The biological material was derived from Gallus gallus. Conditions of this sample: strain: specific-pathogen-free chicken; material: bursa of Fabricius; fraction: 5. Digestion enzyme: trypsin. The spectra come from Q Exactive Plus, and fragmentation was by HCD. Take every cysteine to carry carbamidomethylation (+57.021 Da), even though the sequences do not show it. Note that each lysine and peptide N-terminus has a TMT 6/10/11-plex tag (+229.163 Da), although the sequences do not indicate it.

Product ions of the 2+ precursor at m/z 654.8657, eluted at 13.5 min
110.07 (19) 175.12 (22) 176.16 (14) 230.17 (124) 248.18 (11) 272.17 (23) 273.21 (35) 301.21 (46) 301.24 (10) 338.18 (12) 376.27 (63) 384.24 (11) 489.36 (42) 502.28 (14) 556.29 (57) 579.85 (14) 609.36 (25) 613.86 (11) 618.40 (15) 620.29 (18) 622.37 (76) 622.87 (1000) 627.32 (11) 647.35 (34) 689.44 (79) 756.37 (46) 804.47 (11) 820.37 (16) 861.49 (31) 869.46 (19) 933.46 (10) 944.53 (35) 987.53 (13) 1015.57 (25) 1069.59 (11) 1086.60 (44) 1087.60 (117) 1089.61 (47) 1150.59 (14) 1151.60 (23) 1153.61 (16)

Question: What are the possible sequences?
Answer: AM(ox)GDAEIK
Conf.: very high

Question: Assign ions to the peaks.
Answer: 376.27 y1, 489.36 y2, 618.40 y3, 689.44 y4, 804.47 y5, 861.49 y6, 301.21 b1, 620.29 b4, 820.37 b6, 933.46 b7, 944.53 y7-CH4SO, 556.29 b4-CH4SO, 756.37 b6-CH4SO, 869.46 b7-CH4SO, 273.21 a1, 622.87 precursor-CH4SO++, 230.17 whole tag

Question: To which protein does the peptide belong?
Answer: Coatomer subunit beta' (COPB2, A0A8V1A960), residues 341 to 348.

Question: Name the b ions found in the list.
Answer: b1, b4, b6 and b7.

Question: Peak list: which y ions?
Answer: y1, y2, y3, y4, y5 and y6.